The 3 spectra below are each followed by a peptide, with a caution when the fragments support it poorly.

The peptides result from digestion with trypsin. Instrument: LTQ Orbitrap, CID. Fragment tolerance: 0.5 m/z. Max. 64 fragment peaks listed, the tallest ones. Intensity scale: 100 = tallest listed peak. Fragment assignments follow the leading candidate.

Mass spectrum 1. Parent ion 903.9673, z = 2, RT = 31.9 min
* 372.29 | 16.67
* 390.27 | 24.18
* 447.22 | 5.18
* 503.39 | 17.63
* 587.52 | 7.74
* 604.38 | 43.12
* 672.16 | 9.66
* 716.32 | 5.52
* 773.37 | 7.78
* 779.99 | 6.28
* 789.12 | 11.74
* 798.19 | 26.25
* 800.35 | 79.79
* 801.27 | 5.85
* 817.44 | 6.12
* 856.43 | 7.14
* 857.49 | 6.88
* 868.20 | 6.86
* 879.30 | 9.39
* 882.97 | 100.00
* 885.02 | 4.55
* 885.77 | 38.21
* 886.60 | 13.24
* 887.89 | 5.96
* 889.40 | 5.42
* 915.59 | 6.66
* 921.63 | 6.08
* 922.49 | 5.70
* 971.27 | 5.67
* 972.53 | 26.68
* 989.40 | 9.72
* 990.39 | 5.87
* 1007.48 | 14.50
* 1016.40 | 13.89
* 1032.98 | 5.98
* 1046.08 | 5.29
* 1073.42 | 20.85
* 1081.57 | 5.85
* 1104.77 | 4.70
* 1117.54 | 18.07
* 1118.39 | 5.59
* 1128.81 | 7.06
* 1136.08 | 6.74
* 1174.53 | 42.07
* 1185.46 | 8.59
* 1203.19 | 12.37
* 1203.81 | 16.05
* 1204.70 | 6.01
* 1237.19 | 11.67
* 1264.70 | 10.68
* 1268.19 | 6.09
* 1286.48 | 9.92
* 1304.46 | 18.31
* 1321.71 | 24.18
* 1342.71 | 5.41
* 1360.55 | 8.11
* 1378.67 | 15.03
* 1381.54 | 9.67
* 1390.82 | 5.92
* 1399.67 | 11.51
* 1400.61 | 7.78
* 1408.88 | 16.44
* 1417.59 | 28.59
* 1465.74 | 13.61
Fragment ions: 800.35 (y7), 604.38 (y5), 1174.53 (y10), 1417.59 (b13), 972.53 (y8), 798.19 (y14²⁺), 390.27 (y3), 1321.71 (y11), 1073.42 (y9), 1304.46 (b12), 503.39 (y4), 372.29 (y3-H2O), 1203.81 (b11), 1378.67 (y12), 1007.48 (b9), 1465.74 (y13), 789.12 (y14-H2O²⁺), 1399.67 (b13-H2O), 989.40 (b9-H2O), 1185.46 (b11-H2O), 1400.61 (b13-H2O M+1), 817.44 (b8-H2O), 1204.70 (b11 M+1), 990.39 (b9-H2O M+1), 801.27 (y7 M+1), 716.32 (b7-H2O), 1104.77 (b10)
ID: LVESGFTTD[+57.0215]PVTIENK - 70%

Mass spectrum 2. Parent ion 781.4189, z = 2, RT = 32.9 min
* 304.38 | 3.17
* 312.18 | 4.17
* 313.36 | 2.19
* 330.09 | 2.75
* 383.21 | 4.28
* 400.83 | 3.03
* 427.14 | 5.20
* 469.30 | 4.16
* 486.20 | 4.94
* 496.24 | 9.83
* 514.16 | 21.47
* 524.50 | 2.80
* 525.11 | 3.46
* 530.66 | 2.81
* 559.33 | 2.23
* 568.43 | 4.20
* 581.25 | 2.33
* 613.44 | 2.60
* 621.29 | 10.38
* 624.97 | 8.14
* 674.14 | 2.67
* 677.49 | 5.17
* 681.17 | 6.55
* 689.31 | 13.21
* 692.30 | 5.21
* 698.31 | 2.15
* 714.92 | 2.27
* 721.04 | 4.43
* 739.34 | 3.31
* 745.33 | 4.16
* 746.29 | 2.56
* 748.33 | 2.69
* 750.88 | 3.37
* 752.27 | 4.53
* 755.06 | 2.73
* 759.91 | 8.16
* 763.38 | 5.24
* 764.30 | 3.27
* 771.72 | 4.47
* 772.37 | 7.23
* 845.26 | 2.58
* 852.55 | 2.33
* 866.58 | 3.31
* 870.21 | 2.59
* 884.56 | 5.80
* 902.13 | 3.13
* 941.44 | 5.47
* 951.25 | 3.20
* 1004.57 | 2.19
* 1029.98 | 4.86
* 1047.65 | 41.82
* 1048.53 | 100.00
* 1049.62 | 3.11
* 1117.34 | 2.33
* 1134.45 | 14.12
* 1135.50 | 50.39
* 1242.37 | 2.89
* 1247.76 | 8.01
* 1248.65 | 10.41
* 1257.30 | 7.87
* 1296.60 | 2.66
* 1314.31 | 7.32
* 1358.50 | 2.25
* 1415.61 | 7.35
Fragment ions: 1048.53 (y9), 1135.50 (y10), 514.16 (b5), 689.31 (y12²⁺), 1248.65 (y11), 621.29 (y5), 496.24 (b5-H2O), 624.97 (y11²⁺), 1415.61 (b13), 772.37 (precursor-H2O²⁺), 941.44 (b9), 692.30 (y6), 427.14 (b4), 486.20 (a5), 1049.62 (y9 M+1), 1296.60 (b12-H2O), 870.21 (b8), 698.31 (b7)
ID: AIELSPSD[+57.0215]APYITK - 75%

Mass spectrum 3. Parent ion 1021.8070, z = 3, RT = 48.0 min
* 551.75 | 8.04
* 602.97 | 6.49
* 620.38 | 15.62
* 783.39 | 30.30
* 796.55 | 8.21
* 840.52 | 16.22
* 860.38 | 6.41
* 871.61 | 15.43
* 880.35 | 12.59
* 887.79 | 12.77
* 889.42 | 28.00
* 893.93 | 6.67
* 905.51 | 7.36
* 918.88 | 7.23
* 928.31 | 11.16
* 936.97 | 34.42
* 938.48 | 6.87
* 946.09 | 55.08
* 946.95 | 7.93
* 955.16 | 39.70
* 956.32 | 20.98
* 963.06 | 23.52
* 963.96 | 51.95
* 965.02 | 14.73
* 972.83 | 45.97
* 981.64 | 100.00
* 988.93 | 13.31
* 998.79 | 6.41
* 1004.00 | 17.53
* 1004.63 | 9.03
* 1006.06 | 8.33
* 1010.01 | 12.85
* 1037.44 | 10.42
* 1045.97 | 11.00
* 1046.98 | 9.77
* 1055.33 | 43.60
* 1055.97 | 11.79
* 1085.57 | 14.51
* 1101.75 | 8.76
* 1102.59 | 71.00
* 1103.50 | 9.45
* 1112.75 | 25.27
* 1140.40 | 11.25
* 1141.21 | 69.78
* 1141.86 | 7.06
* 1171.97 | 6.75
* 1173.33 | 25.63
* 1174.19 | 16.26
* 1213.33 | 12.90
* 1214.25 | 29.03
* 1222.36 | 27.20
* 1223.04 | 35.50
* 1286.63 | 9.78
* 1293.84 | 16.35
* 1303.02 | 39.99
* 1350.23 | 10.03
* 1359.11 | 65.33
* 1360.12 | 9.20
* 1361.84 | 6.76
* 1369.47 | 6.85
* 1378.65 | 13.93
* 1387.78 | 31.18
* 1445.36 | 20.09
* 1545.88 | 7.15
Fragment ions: 981.64 (b20²⁺ or b10), 1102.59 (y9), 1141.21 (b23²⁺), 1359.11 (y25²⁺ or b26²⁺), 946.09 (b19²⁺), 1055.33 (b21²⁺), 1303.02 (b25²⁺), 955.16 (y8), 1223.04 (b24²⁺), 936.97 (b19-H2O²⁺), 1387.78 (b27²⁺), 783.39 (y6), 889.42 (b18²⁺), 1173.33 (y10), 1112.75 (b22²⁺), 956.32 (y8 M+1), 1445.36 (b28²⁺), 1293.84 (b25-H2O²⁺), 1174.19 (y10 M+1), 840.52 (y7), 620.38 (y5), 1085.57 (y9-NH3), 1378.65 (b27-H2O²⁺), 887.79 (y24³⁺), 1350.23 (b26-H2O²⁺ or y25-H2O²⁺), 1286.63 (y11), 1103.50 (y9 M+1), 796.55 (b16²⁺), 551.75 (y9²⁺), 938.48 (y8-NH3), 998.79 (y18²⁺)
ID: STGTGFVLFASHEDAADALAFN[+0.9840]GYC[+57.0215]LGDR - 98%